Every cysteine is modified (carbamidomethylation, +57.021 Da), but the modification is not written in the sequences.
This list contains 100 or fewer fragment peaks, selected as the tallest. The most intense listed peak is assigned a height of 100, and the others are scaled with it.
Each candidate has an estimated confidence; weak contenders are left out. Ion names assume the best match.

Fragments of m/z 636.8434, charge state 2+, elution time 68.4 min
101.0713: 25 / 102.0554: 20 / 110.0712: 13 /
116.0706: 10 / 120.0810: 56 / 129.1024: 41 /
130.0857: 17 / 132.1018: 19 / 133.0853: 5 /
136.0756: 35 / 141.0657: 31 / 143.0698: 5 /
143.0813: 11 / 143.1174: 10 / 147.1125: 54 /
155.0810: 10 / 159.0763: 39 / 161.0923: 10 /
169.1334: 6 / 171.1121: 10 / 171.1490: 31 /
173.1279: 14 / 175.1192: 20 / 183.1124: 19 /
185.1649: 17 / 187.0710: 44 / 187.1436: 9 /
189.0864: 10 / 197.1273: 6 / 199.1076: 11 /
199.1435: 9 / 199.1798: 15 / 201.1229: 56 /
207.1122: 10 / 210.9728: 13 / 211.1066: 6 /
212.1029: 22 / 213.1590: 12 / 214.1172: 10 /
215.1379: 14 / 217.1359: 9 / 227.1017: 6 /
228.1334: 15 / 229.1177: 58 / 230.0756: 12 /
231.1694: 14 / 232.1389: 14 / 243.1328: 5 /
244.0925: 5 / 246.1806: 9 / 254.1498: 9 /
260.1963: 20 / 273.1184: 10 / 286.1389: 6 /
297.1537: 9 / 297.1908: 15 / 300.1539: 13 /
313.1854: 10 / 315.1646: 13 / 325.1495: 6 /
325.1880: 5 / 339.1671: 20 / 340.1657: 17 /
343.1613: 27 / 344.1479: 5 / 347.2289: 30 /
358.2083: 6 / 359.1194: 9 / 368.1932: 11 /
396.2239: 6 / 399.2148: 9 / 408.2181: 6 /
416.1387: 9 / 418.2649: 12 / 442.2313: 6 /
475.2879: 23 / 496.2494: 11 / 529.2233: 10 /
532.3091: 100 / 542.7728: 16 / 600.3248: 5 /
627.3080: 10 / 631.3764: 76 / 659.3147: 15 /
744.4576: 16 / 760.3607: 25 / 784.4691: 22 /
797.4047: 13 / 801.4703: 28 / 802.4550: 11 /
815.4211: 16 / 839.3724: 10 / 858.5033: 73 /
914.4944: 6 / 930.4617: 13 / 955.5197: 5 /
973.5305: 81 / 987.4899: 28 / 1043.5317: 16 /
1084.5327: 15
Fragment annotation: 129.1024: y(1)-H2O, 130.0857: y(1)-NH3, 147.1125: y(1), 159.0763: a(2), 187.0710: b(2), 214.1172: int. VGG, 228.1334: int. GGL, 230.0756: int. DGG, 260.1963: y(2), 273.1184: int. GGAS, 286.1389: int. IDG, 300.1539: b(3), 343.1613: int. IDGG, 344.1479: int. DID, 347.2289: y(3), 418.2649: y(4), 475.2879: y(5), 529.2233: b(6), 532.3091: y(6), 631.3764: y(7), 744.4576: y(8), 858.5033: y(10), 955.5197: y(11)-H2O, 973.5305: y(11)
Assignment: ADIDGGLVGGASLK (prob. 99%)
PTMs: none
Elemental formula: C54H93N15O20
Matched intensity: 40%
Backbone bonds with an ion: 11 of 13
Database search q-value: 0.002
Cleavage: one end was not made by the enzyme
Order not shown by the fragments: A1-D2

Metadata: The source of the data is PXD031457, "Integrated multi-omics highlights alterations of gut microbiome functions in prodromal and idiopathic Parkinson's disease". The sample: organism: human gut metagenome; material: feces. The protein sample was treated with trypsin for digestion. Which instrument? Q Exactive HF.